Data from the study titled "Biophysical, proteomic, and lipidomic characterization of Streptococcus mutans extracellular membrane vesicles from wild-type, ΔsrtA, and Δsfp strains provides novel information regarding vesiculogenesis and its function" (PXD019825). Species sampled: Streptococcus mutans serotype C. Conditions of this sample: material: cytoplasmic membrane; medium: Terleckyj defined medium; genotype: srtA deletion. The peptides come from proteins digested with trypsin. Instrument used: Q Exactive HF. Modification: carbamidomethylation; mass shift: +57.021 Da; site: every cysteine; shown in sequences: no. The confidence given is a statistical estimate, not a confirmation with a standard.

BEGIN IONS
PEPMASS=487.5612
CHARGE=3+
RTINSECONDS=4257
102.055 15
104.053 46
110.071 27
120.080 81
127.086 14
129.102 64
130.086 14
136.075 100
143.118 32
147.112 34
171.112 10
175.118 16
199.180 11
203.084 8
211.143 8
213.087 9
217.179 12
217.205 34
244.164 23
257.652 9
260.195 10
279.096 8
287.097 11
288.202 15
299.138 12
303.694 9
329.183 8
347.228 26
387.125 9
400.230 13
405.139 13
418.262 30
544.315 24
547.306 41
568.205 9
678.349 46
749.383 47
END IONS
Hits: {"GNDYYVAMEASLK": "very strong"}
Modifications: none; Chemical formula: C64H97N15O22S; Intensity explained: 60%; Cleavages seen: 8 of 12; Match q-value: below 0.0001; Organism: Streptococcus mutans
Identified fragments:
147.112 → y1
260.195 → y2
347.228 → y3
418.262 → y4
547.306 → y5
678.349 → y6
749.383 → y7
287.097 → b3
129.102 → y1-H2O
130.086 → y1-NH3
143.118 → VA-CO internal
171.112 → VA internal
203.084 → AM internal
279.096 → DY internal
102.055 → Imm-E
104.053 → Imm-M
136.075 → Imm-Y